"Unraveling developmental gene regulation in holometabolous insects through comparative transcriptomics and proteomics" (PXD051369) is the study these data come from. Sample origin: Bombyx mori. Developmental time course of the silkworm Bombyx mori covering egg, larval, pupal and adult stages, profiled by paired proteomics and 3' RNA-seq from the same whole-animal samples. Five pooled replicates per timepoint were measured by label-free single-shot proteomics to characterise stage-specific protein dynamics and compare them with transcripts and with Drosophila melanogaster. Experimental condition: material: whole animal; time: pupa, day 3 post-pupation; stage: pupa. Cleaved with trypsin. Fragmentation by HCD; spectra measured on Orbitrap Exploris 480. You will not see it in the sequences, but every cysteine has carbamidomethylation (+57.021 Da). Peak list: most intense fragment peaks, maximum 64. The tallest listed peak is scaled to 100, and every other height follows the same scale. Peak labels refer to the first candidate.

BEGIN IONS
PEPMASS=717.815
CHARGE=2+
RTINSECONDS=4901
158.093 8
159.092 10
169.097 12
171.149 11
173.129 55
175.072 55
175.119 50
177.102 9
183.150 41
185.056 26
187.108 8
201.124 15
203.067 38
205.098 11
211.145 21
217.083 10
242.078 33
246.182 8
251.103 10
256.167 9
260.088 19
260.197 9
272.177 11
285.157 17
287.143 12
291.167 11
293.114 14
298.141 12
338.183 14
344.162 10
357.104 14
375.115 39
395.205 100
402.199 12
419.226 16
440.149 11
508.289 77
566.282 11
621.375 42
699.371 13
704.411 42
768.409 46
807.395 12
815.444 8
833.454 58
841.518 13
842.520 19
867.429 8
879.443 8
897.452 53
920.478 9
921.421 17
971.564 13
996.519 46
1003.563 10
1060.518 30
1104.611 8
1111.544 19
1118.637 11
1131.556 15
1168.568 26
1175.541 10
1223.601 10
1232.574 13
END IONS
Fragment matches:
m/z 175.119: y1
m/z 338.183: y2
m/z 395.205: y3
m/z 508.289: y4
m/z 621.375: y5
m/z 768.409: y6
m/z 897.452: y7
m/z 1060.518: y8
m/z 1175.541: y9
m/z 1232.574: y10
m/z 203.067: b2
m/z 260.088: b3
m/z 375.115: b4
m/z 158.093: y1-NH3
m/z 704.411: y6-CH4SO
m/z 833.454: y7-CH4SO
m/z 879.443: y7-H2O
m/z 996.519: y8-CH4SO
m/z 1111.544: y9-CH4SO
m/z 1168.568: y10-CH4SO
m/z 185.056: b2-H2O
m/z 242.078: b3-H2O
m/z 357.104: b4-H2O
m/z 175.072: a2
m/z 293.114: int YE
m/z 440.149: int YEM[Oxidation]
Putative peptide: DSGDYEM[Oxidation]ILGYR (99%)
Intensity explained: 63% | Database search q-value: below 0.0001 | From protein: glutamate dehydrogenase [NAD(P)(+)] (692939, Q2F5R4) | Organism: Bombyx mori | Order not fixed by the main ion series: D1-S2